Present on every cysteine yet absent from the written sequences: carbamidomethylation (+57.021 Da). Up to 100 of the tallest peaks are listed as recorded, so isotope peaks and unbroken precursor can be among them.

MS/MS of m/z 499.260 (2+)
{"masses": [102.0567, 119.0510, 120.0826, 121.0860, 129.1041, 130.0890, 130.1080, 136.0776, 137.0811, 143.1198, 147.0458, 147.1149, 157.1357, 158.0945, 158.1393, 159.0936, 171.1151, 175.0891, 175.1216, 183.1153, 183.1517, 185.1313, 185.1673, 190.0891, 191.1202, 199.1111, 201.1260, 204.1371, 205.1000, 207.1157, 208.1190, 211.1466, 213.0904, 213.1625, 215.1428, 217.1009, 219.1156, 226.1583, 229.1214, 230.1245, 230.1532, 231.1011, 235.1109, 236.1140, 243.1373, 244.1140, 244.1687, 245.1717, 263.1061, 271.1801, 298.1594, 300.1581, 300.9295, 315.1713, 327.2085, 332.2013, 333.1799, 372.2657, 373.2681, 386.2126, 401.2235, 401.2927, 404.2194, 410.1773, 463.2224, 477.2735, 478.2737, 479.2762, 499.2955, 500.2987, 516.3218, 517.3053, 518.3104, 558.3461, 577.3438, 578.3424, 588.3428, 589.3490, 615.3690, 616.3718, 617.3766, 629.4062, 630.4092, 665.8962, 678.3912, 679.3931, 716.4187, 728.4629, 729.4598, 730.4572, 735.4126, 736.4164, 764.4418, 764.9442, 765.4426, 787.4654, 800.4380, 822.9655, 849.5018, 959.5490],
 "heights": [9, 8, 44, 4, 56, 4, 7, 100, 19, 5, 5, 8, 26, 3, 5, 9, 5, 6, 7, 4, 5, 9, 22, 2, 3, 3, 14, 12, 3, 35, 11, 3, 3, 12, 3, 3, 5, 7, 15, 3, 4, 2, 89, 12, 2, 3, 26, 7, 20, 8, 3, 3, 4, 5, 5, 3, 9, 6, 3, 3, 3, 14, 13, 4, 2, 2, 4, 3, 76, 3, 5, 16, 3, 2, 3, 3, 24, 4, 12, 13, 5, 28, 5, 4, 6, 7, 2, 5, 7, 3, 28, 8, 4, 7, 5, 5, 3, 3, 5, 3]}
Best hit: DFFALAEGK 0.99
Calculated monoisotopic mass: 996.4916 Da; Intensity explained: 36%; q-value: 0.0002
Explained peaks: 147.1149 (y1) | 204.1371 (y2) | 333.1799 (y3) | 404.2194 (y4) | 517.3053 (y5) | 588.3428 (y6) | 735.4126 (y7) | 263.1061 (b2) | 410.1773 (b3) | 129.1041 (y1-H2O) | 130.0890 (y1-NH3) | 315.1713 (y3-H2O) | 386.2126 (y4-H2O) | 235.1109 (a2) | 332.2013 (int. FAL) | 102.0567 (immonium E) | 120.0826 (immonium F) | 121.0860 (immonium F iso1) | 130.1080 (y1-H2O iso1) | 236.1140 (a2 iso1) | 518.3104 (y5 iso1) | 589.3490 (y6 iso1) | 736.4164 (y7 iso1)

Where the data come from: Sample conditions: material: bacterial cells; medium: meat simulation medium; time: exponential growth phase. Protein cleavage by trypsin. Peptides were fragmented with HCD and the spectra were recorded on Q Exactive HF-X.